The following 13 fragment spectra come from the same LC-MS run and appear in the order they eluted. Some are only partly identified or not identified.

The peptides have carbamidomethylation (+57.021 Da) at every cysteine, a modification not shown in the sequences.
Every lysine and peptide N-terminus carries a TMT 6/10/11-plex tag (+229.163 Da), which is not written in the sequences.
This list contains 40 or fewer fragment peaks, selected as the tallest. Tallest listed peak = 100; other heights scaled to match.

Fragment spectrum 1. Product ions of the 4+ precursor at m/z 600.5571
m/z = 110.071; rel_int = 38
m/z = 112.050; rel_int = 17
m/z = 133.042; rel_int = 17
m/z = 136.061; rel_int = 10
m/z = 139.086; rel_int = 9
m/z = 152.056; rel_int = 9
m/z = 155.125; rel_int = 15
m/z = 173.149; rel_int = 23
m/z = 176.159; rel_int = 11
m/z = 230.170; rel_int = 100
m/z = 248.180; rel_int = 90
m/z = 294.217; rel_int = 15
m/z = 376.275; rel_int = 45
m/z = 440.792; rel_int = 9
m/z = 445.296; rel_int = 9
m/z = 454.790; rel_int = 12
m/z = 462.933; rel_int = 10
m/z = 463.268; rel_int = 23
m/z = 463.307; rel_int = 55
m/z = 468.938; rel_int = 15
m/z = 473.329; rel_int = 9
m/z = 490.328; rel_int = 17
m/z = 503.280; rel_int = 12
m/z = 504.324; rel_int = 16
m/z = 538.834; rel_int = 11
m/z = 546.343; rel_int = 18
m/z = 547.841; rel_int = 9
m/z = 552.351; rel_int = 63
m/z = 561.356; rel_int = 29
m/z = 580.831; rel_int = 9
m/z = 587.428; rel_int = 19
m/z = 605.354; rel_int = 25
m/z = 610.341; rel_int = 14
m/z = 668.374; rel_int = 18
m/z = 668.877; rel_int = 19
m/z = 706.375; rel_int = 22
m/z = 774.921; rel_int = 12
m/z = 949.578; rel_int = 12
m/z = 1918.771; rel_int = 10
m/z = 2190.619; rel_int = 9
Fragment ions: {"376.275": "y1 +K", "463.307": "y2 +S", "610.341": "y3 +M(ox)", "587.428": "b1 +K", "294.217": "b1 2+", "454.790": "b4 2+ +PHS", "504.324": "b5 2+ +V", "547.841": "b6 2+ +S", "605.354": "b7 2+ +N(deam)", "445.296": "y2-H2O", "546.343": "y3-CH4SO", "706.375": "y4-CH4SO", "538.834": "b6-H2O 2+", "668.374": "b9-H3PO4 2+", "110.071": "H immonium", "133.042": "C(cam) immonium", "230.170": "intact tag", "668.877": "b9-H3PO4 2+ isotope"}
Possible sequences:
1. KPHSVSN(deam)GS(ph)PVCM(ox)SK 90%
Matched intensity: 52%; Species: Homo sapiens

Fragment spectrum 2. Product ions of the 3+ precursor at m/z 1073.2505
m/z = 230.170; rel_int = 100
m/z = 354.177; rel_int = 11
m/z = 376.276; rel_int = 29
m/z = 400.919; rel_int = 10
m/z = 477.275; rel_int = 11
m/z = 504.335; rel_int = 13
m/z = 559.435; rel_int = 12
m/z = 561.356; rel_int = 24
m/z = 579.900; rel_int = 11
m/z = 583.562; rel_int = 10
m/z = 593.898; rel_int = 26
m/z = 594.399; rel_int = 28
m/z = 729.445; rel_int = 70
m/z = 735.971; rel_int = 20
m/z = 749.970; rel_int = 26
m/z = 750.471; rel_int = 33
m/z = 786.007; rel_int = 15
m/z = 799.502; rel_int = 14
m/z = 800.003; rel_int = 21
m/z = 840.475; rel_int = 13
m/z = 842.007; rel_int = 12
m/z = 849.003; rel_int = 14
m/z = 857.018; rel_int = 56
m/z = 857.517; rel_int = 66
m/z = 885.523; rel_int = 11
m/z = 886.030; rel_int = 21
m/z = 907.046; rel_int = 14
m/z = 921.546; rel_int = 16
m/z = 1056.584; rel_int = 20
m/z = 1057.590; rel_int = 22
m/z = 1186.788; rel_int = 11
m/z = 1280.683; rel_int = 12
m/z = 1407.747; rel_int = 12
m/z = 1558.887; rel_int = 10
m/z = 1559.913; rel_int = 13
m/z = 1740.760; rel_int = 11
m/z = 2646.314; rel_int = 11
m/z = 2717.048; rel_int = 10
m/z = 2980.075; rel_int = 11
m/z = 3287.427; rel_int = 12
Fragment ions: {"376.276": "y1 +K", "504.335": "y2 +Q", "561.356": "y3 +G", "729.445": "y5 +PA", "1056.584": "y8 +PTE", "1186.788": "b4", "593.898": "b4 2+", "749.970": "b7 2+ +PSQ", "799.502": "b8 2+ +V", "857.018": "b9 2+ +N(deam)", "885.523": "b10 2+ +G", "840.475": "y6-H2O", "1407.747": "y13-H3PO4", "559.435": "a1", "354.177": "int(PAGQ)", "230.170": "intact tag", "594.399": "b4 2+ isotope", "750.471": "b7 2+ isotope", "800.003": "b8 2+ isotope", "857.517": "b9 2+ isotope", "886.030": "b10 2+ isotope", "1057.590": "y8 isotope"}
Possible sequences:
1. KNQKPSQVN(deam)GAPGS(ph)PTEPAGQK 90%
Matched intensity: 74%; Species: Homo sapiens

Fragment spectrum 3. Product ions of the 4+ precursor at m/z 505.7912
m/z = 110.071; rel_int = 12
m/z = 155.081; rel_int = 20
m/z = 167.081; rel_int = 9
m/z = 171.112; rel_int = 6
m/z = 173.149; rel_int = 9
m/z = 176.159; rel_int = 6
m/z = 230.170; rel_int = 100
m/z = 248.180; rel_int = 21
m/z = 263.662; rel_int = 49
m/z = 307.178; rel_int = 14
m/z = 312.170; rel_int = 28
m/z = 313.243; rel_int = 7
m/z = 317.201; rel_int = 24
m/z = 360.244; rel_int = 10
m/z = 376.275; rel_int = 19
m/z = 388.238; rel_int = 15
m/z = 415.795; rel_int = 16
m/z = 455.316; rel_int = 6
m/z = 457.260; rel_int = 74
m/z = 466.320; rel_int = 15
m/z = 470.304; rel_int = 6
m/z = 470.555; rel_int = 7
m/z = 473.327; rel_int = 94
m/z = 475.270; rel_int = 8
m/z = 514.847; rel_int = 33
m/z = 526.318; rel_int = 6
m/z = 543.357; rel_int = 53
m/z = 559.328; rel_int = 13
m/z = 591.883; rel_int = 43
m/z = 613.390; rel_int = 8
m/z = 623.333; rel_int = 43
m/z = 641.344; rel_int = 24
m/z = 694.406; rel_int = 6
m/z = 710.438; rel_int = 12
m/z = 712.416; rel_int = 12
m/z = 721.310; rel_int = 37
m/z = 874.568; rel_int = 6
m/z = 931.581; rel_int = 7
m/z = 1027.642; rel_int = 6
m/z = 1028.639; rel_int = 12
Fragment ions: {"376.275": "y1 +K", "473.327": "y2 +P", "415.795": "y3 2+ +K", "466.320": "y4 2+ +T", "514.847": "y5 2+ +P", "543.357": "y6 2+ +G", "591.883": "y7 2+ +P", "317.201": "b1 +S", "388.238": "b2 +A", "455.316": "y2-H2O", "457.260": "b3-H3PO4", "641.344": "b5-H3PO4", "721.310": "b5-H2O", "360.244": "a2", "155.081": "int(PG)", "613.390": "int(GPTK)", "710.438": "int(PGPTK)", "230.170": "intact tag"}
Possible sequences:
1. SAS(ph)PSVPGPTKPK 90%
2. SASPS(ph)VPGPTKPK 10%
Too few site-determining ions to place the modification firmly.
Matched intensity: 68%; Species: Homo sapiens

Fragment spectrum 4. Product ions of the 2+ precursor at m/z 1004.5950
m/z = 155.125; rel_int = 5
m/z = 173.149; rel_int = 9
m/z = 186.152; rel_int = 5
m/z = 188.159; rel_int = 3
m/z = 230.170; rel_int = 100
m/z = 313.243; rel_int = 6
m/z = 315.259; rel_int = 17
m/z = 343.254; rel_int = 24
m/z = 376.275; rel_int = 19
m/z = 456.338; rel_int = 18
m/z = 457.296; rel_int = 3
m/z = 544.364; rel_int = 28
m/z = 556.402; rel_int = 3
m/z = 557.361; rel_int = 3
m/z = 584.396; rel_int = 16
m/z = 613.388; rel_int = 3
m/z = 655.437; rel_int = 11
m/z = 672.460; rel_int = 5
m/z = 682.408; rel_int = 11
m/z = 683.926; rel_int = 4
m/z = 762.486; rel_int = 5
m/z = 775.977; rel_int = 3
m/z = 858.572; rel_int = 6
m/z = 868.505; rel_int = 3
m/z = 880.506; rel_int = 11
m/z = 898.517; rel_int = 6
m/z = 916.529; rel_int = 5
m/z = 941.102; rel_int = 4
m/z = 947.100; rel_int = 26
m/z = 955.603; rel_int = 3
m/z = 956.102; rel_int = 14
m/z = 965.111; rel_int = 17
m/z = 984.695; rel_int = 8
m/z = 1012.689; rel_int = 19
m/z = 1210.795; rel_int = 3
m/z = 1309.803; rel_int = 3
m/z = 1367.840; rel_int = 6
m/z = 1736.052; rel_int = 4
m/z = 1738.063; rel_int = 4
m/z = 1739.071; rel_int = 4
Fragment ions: {"376.275": "y1 +K", "544.364": "y3 +PA", "343.254": "b1 +I", "456.338": "b2 +L", "584.396": "b3 +Q", "655.437": "b4 +A", "1012.689": "b5 +K", "1210.795": "b7 +PT", "613.388": "y4-H3PO4", "898.517": "y7-H3PO4", "683.926": "b9-H3PO4 2+", "315.259": "a1", "556.402": "a3", "984.695": "a5", "955.603": "precursor-H3PO4 2+", "557.361": "int(QAK)", "230.170": "intact tag"}
Possible sequences:
1. ILQAKPTSS(ph)PAK 90%
2. ILQAKPTS(ph)SPAK 5%
Too few site-determining ions to place the modification firmly.
Matched intensity: 64%; Species: Homo sapiens

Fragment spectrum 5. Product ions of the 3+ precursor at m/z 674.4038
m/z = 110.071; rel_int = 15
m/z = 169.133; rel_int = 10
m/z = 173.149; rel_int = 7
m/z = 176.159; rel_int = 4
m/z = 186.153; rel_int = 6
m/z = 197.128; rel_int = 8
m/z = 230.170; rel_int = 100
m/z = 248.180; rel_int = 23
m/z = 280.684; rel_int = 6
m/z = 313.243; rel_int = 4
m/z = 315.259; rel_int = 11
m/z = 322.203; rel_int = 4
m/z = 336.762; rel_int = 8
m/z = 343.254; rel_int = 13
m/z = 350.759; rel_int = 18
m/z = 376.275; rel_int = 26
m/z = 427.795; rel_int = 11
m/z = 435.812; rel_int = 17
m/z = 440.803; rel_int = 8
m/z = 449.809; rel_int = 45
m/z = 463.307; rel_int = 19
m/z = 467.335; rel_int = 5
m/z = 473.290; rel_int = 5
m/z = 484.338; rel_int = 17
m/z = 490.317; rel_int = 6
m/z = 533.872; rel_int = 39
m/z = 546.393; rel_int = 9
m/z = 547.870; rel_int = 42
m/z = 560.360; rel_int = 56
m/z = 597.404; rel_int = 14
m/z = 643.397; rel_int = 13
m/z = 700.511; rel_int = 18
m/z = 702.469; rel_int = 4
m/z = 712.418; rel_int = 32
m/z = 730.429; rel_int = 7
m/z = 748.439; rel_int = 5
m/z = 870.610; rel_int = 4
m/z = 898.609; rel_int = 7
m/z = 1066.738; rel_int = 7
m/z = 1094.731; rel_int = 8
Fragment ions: {"376.275": "y1 +K", "463.307": "y2 +S", "560.360": "y3 +P", "280.684": "y3 2+", "343.254": "b1 +I", "700.511": "b2 +K", "350.759": "b2 2+", "898.609": "b4 +PT", "449.809": "b4 2+", "1094.731": "b6 +PV", "547.870": "b6 2+", "597.404": "b7 2+ +V", "643.397": "y4-H3PO4", "322.203": "y4-H3PO4 2+", "730.429": "y5-H3PO4", "440.803": "b4-H2O 2+", "315.259": "a1", "870.610": "a4", "1066.738": "a6", "169.133": "int(PV-CO)", "197.128": "int(PV)", "230.170": "intact tag"}
Possible sequences:
1. IKPTPVVST(ph)PSK 98%
Matched intensity: 67%; Species: Homo sapiens

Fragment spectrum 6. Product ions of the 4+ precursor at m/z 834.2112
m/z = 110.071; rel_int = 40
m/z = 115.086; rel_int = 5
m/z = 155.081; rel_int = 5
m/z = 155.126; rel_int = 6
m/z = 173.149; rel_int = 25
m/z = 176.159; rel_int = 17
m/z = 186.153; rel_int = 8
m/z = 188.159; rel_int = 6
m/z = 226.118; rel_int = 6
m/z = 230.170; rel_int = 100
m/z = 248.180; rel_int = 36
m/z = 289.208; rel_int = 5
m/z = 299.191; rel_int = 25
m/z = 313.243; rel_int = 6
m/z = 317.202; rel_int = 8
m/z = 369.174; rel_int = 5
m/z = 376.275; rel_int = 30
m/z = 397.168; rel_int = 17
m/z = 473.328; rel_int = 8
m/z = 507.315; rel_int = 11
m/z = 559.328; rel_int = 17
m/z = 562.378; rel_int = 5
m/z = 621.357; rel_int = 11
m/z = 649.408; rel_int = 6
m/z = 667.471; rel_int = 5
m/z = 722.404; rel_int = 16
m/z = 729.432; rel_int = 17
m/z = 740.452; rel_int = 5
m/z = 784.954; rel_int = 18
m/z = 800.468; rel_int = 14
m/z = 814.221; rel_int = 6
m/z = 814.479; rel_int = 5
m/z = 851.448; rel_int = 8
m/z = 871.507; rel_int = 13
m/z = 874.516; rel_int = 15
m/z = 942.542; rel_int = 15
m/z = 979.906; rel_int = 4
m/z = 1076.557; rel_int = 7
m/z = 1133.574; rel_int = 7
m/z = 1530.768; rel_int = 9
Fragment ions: {"376.275": "y1 +K", "507.315": "y2 +M", "621.357": "y3 +N", "722.404": "y4 +T", "851.448": "y5 +E", "1076.557": "y7 +PQ", "1133.574": "y8 +G", "1530.768": "y13", "397.168": "b1 +S(ph)", "369.174": "a1", "226.118": "int(AGP)", "667.471": "int(KPIV)", "740.452": "int(PGVEK)", "230.170": "intact tag"}
Possible sequences:
1. S(ph)PGVEKPIVKPTAGAGPQETNMK at M+1 90%
Matched intensity: 41%; Species: Homo sapiens

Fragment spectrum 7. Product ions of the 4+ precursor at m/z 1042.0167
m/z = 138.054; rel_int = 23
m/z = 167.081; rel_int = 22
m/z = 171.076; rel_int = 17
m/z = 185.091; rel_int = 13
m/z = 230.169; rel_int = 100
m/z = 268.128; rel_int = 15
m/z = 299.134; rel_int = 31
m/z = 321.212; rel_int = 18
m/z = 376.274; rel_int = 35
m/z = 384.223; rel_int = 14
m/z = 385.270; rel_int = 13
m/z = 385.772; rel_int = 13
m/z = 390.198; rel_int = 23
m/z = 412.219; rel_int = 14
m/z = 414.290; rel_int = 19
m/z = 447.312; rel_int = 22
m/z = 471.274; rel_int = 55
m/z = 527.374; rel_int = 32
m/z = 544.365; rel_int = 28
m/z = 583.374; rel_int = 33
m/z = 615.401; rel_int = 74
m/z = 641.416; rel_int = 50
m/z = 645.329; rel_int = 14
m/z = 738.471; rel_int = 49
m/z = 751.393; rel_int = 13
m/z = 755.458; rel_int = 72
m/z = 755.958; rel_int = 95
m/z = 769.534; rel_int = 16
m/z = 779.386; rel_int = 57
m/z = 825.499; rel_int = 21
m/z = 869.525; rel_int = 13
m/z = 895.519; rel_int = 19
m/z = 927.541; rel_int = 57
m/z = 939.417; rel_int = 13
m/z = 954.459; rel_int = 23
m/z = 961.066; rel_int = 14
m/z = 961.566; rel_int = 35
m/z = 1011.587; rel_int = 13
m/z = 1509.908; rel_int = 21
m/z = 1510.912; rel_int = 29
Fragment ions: {"376.274": "y1 +K", "447.312": "y2 +A", "615.401": "y4 +PA", "927.541": "y7 +PSQ", "1509.908": "y10 +PQK", "755.458": "y10 2+", "961.066": "y14 2+", "1011.587": "y15 2+ +T", "779.386": "b5", "939.417": "b6 +C", "471.274": "b3-H3PO4", "751.393": "a5", "299.134": "int(PSN)", "412.219": "int(PSNI)", "583.374": "int(PQK)", "895.519": "int(PQKPSQ)", "230.169": "intact tag", "755.958": "y10 2+ isotope", "961.566": "y14 2+ isotope", "1510.912": "y10 isotope"}
Possible sequences:
1. ATS(ph)PLCTSTASMVSSS(ph)PSTPSNIPQKPSQPAAK at M+2 30%
2. ATS(ph)PLCTSTASMVSSSPS(ph)TPSNIPQKPSQPAAK at M+2 10%
3. ATS(ph)PLCTS(ph)TASMVSSSPSTPSNIPQKPSQPAAK at M+2 10%
4. ATS(ph)PLCTSTAS(ph)MVSSSPSTPSNIPQKPSQPAAK at M+2 5%
5. anything else 45%
Too few site-determining ions to place the modification firmly.

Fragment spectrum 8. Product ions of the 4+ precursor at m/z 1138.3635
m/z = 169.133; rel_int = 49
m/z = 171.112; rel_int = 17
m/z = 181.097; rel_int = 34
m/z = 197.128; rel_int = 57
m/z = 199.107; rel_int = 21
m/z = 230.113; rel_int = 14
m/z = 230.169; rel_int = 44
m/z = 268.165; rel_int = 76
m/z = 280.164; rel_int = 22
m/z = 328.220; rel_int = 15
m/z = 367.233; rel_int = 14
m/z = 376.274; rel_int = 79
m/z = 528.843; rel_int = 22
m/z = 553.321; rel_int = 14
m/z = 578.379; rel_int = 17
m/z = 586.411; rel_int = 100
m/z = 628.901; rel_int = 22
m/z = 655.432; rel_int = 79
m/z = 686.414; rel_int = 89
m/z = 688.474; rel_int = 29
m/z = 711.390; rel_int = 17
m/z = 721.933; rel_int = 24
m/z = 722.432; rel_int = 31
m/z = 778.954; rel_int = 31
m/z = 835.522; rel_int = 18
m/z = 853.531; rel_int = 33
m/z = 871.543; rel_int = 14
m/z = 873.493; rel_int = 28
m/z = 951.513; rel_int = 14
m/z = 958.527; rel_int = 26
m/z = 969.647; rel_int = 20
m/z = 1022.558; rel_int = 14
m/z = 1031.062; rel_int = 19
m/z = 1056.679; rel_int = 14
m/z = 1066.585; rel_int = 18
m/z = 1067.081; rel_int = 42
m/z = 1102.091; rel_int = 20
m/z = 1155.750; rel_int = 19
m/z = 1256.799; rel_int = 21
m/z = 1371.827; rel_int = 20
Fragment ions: {"376.274": "y1 +K", "586.411": "y3 +PI", "951.513": "y6 +PTS(ph)", "688.474": "b2 +TK", "969.647": "b5 +PLA", "1056.679": "b6 +S", "528.843": "b6 2+", "1155.750": "b7 +V", "578.379": "b7 2+", "1256.799": "b8 +T", "628.901": "b8 2+", "655.432": "y4-H3PO4", "328.220": "y4-H3PO4 2+", "853.531": "y6-H3PO4", "268.165": "int(APV)", "367.233": "int(PVAV)", "230.169": "intact tag"}
Possible sequences:
1. TKPLASVTNANTSSTQAAPVAVTTPTVSSGQATPTS(ph)PIK at M+1 50%
2. TKPLASVTN(deam)ANT(ph)SSTQAAPVAVTTPTVSSGQATPTSPIK 10%
3. anything else 40%

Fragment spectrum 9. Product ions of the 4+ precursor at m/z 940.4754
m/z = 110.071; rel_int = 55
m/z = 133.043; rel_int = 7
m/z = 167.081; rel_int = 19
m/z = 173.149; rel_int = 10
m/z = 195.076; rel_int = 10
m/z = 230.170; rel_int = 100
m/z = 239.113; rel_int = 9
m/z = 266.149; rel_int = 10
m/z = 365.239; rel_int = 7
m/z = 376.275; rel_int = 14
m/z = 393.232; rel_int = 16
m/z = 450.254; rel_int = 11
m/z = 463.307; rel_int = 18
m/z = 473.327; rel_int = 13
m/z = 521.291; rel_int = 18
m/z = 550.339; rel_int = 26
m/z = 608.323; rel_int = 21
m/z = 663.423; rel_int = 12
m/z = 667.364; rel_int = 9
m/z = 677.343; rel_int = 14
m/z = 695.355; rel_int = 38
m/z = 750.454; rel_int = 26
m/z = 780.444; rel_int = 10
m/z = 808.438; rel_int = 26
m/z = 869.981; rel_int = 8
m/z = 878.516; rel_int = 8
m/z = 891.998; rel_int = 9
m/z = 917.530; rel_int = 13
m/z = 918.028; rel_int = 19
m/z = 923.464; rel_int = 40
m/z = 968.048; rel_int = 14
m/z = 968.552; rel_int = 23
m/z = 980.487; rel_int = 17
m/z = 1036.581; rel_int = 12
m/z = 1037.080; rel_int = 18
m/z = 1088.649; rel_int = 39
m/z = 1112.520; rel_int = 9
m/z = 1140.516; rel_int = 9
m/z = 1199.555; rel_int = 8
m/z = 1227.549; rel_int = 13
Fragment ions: {"376.275": "y1 +K", "463.307": "y2 +S", "550.339": "y3 +S", "663.423": "y4 +L", "750.454": "y5 +S", "878.516": "y6 +Q", "1088.649": "y8 +PL", "917.530": "y12 2+", "968.048": "y13 2+ +T", "1036.581": "y14 2+ +H", "393.232": "b1 +Y", "450.254": "b2 +G", "521.291": "b3 +A", "608.323": "b4 +S", "695.355": "b5 +S", "808.438": "b6 +L", "923.464": "b7 +N(deam)", "980.487": "b8 +G", "1140.516": "b9 +C", "677.343": "b5-H2O", "365.239": "a1", "667.364": "a5", "780.444": "a6", "1112.520": "a9", "239.113": "int(HT)", "110.071": "H immonium", "133.043": "C(cam) immonium", "230.170": "intact tag", "918.028": "y12 2+ isotope", "968.552": "y13 2+ isotope", "1037.080": "y14 2+ isotope"}
Possible sequences:
1. YGASSLN(deam)GCS(ph)PSPVHTMEQKPLQSLSSK 90%
Matched intensity: 87%; Species: Homo sapiens

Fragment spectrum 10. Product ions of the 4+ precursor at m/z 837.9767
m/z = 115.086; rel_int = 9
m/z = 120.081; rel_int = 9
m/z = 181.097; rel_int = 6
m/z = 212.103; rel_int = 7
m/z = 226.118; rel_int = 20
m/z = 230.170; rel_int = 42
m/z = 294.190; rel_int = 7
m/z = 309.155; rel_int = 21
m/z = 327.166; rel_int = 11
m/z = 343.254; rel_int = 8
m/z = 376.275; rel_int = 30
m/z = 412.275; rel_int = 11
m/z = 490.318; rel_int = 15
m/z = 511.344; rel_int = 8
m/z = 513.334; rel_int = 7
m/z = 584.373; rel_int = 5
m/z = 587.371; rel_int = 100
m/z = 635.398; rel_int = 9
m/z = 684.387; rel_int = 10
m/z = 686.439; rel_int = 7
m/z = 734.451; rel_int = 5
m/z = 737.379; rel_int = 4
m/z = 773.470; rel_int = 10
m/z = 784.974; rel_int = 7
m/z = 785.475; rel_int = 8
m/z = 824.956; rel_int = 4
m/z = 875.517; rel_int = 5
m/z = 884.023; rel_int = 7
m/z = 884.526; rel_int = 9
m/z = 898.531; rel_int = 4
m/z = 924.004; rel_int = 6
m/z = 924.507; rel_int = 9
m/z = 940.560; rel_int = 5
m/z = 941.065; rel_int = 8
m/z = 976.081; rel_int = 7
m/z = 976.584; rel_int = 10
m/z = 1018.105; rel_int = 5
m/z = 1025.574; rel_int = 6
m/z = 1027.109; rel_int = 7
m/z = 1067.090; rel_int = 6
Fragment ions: {"376.275": "y1 +K", "490.318": "y2 +N", "587.371": "y3 +P", "294.190": "y3 2+", "686.439": "y4 +V", "773.470": "y5 +S", "343.254": "b1 +L", "737.379": "b5", "684.387": "b9 2+", "412.275": "b2-H3PO4", "511.344": "b3-H3PO4", "635.398": "b9-H3PO4 2+", "734.451": "b11-H3PO4 2+", "784.974": "b12-H3PO4 2+", "824.956": "b12-H2O 2+", "884.023": "b14-H3PO4 2+", "924.004": "b14-H2O 2+", "940.560": "b15-H3PO4 2+", "976.081": "b16-H3PO4 2+", "1067.090": "b17-NH3 2+", "212.103": "int(PN)", "226.118": "int(PQ)", "309.155": "int(TPQ-H2O)", "327.166": "int(TPQ)", "230.170": "intact tag", "785.475": "b12-H3PO4 2+ isotope", "884.526": "b14-H3PO4 2+ isotope", "924.507": "b14-H2O 2+ isotope", "941.065": "b15-H3PO4 2+ isotope", "976.584": "b16-H3PO4 2+ isotope"}
Possible sequences:
1. LS(ph)VGAVSSKPTTPTIATPQTVSVPNK at M+1 95%
Matched intensity: 87%; Species: Homo sapiens

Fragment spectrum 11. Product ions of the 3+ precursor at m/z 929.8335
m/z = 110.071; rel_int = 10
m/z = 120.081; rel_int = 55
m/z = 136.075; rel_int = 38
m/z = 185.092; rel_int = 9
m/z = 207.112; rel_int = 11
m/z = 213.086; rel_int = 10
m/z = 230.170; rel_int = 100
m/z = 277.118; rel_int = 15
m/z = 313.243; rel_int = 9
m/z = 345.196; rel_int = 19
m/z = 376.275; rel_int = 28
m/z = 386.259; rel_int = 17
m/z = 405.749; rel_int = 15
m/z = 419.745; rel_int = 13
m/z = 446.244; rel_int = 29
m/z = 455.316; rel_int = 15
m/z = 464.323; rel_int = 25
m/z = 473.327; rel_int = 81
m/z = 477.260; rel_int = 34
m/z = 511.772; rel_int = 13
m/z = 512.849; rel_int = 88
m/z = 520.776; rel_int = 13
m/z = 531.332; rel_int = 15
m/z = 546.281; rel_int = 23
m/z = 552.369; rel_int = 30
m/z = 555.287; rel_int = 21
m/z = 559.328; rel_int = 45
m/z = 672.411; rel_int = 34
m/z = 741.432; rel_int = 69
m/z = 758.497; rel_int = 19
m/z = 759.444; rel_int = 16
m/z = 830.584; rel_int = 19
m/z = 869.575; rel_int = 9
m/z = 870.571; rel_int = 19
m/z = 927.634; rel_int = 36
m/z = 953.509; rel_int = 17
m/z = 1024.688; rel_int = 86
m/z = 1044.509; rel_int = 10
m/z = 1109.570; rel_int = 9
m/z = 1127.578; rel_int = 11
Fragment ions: {"376.275": "y1 +K", "473.327": "y2 +P", "830.584": "y3 +K", "927.634": "y4 +P", "464.323": "y4 2+", "1024.688": "y5 +P", "512.849": "y5 2+", "345.196": "b1 +D", "446.244": "b2 +T", "559.328": "b3 +L", "672.411": "b4 +L", "455.316": "y2-H2O", "741.432": "b5-H3PO4", "953.509": "b7-H3PO4", "1127.578": "b9-H3PO4", "531.332": "a3", "185.092": "int(PD-CO)", "213.086": "int(PD)", "277.118": "int(FE)", "552.369": "int(PPK)", "120.081": "F immonium", "136.075": "Y immonium", "230.170": "intact tag"}
Possible sequences:
1. DTLLS(ph)PDSSFEYVPPKPK 90%
2. DTLLSPDS(ph)SFEYVPPKPK 5%
Too few site-determining ions to place the modification firmly.
Matched intensity: 77%; Species: Homo sapiens

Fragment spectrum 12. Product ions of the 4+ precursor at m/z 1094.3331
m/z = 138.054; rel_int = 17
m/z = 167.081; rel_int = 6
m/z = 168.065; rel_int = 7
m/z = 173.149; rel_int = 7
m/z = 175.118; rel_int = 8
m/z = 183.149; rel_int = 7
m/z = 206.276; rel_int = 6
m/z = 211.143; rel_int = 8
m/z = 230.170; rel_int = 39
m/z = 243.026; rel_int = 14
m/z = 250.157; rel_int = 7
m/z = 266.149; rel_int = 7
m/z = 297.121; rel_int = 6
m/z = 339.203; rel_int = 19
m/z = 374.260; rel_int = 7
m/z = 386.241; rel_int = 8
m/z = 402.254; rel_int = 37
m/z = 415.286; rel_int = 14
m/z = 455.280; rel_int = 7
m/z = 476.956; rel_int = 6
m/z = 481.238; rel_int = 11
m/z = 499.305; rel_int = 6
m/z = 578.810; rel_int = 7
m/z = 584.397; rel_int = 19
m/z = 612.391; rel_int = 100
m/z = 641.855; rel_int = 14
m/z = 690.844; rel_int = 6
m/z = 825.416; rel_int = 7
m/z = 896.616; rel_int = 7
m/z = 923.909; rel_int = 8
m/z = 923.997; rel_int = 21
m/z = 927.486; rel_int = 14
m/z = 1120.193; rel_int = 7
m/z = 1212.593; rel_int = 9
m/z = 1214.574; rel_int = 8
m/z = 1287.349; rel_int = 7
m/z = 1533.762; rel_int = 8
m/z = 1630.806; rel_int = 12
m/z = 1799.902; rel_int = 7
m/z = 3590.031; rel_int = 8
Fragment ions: {"175.118": "y1 +R", "927.486": "y8", "402.254": "b2 +TA", "499.305": "b3 +P", "612.391": "b4 +L", "1533.762": "y14-H3PO4", "1630.806": "y15-H3PO4", "374.260": "a2", "584.397": "a4", "266.149": "int(PPA)", "339.203": "int(PLQ)", "481.238": "int(PPASQ)", "230.170": "intact tag"}
Possible sequences:
1. TAPLPPASQTTPLQMALNGKPAPPPQSQS(ph)PEVEQLGR at M+2 50%
2. TAPLPPASQTTPLQMALNGKPAPPPQS(ph)QSPEVEQLGR at M+2 10%
3. anything else 40%
Too few site-determining ions to place the modification firmly.

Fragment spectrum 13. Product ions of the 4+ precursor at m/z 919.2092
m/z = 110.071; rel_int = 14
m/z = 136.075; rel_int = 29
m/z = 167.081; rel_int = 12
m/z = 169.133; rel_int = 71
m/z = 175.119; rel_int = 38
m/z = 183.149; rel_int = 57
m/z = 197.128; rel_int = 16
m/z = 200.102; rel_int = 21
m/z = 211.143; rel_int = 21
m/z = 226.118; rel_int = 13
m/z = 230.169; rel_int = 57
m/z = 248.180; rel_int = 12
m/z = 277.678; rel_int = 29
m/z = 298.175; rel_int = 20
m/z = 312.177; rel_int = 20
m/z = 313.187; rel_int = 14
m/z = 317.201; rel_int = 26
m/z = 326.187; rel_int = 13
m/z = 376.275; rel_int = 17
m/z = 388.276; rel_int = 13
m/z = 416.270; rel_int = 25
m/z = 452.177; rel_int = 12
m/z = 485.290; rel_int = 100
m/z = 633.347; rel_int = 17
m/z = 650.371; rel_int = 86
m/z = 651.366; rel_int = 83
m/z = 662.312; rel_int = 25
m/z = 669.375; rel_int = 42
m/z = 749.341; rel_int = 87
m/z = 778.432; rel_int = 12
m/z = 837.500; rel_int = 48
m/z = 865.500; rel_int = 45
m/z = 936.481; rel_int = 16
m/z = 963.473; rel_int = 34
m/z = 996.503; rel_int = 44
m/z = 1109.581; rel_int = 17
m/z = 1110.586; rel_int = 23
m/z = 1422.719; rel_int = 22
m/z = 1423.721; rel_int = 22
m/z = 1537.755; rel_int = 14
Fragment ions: {"175.119": "y1 +R", "312.177": "y2 +H", "650.371": "y5 +PQL", "778.432": "y6 +Q", "996.503": "y8 +MS", "1109.581": "y9 +L", "1422.719": "y12 +GQQ", "317.201": "b1 +S", "416.270": "b2 +V", "963.473": "b7", "633.347": "y5-NH3", "485.290": "b3-H3PO4", "662.312": "b4-H2O", "669.375": "b5-H3PO4", "749.341": "b5-H2O", "865.500": "b7-H3PO4", "388.276": "a2", "169.133": "int(PV-CO)", "183.149": "int(PL-CO)", "197.128": "int(PV)", "200.102": "int(AQ)", "211.143": "int(PL)", "226.118": "int(QP)", "298.175": "int(PLS)", "313.187": "int(IAQ)", "452.177": "int(SSNY)", "110.071": "H immonium", "136.075": "Y immonium", "230.169": "intact tag", "1110.586": "y9 isotope", "1423.721": "y12 isotope"}
Possible sequences:
1. SVS(ph)PSPVPLSSNYIAQISNGQQLMSQPQLHR at M+1 55%
2. SVSPS(ph)PVPLSSNYIAQISN(deam)GQQLMSQPQLHR 30%
3. anything else 15%
Species: Homo sapiens

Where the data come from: The sample was obtained from Homo sapiens. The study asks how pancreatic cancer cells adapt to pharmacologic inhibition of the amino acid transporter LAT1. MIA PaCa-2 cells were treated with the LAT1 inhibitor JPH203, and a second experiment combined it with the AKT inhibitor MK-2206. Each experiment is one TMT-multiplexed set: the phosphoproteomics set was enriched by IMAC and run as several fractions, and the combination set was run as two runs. Cell lysates digested, labelled with tandem mass tags, phosphopeptides enriched by immobilized metal affinity chromatography (stepwise elution fractions); LC-MS/MS on a Q Exactive with MS2-based TMT quantitation. Peptides were generated by digestion with trypsin. Spectra from Q Exactive.